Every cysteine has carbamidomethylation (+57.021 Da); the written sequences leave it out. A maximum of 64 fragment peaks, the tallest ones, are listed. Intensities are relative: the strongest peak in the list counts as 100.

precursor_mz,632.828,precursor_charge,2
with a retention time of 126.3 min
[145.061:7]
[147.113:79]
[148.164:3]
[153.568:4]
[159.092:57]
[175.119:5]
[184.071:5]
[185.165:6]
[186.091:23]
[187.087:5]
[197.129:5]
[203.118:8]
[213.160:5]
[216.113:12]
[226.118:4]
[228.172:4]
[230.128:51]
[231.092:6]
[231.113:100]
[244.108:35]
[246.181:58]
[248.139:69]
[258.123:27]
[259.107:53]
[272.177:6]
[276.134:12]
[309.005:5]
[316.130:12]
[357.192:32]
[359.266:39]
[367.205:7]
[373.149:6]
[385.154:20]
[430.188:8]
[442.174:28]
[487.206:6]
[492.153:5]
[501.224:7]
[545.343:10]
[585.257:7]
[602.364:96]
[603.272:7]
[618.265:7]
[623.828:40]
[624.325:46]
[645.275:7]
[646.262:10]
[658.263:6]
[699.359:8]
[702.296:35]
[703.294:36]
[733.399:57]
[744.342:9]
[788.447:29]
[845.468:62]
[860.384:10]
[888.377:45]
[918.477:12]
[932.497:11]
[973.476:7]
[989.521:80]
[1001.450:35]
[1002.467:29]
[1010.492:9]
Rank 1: QFGSGWGWLVK
Match confidence: 0.99
Other contenders: none
Formula: C62H85N15O14 | Observed mass: 1263.641 Da | Residues whose order the peaks leave open: Q1-F2
Annotation: internal GS (145.06); y1 (147.11); immonium W (159.09); internal LV-CO (185.17); internal LV (213.16); internal GW-CO (216.11); y2-H2O (228.17); internal GW (244.11); y2 (246.18); a2 (248.14); b2-H2O (258.12); b2-NH3 (259.11); b2 (276.13); b3-NH3 (316.13); internal GWL (357.19); y3 (359.27); internal WGW (430.19); internal GWGW (487.21); y4 (545.34); y5 (602.36); prec-H2O^2+ (623.83); prec-H2O^2+ iso1 (624.33); b6-H2O (645.28); b6-NH3 (646.26); b7-H2O (702.30); y6 (788.45); y7 (845.47); b8-H2O (888.38); y8 (932.50); y9 (989.52)

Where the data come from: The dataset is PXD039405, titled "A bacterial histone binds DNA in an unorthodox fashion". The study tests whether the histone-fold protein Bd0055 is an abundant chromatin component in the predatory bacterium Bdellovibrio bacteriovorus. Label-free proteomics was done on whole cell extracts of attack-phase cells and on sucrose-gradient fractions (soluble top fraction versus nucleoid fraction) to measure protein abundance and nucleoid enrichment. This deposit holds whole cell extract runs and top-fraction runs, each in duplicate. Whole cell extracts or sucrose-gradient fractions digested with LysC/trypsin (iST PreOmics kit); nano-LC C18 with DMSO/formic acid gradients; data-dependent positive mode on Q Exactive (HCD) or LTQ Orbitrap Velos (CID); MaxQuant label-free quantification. Conditions of this sample: organism: Bdellovibrio bacteriovorus; material: cells; extract: whole cell extract; method: Q Exactive, HCD, 120 min gradient. The proteins were cleaved with trypsin. Fragmentation used: HCD.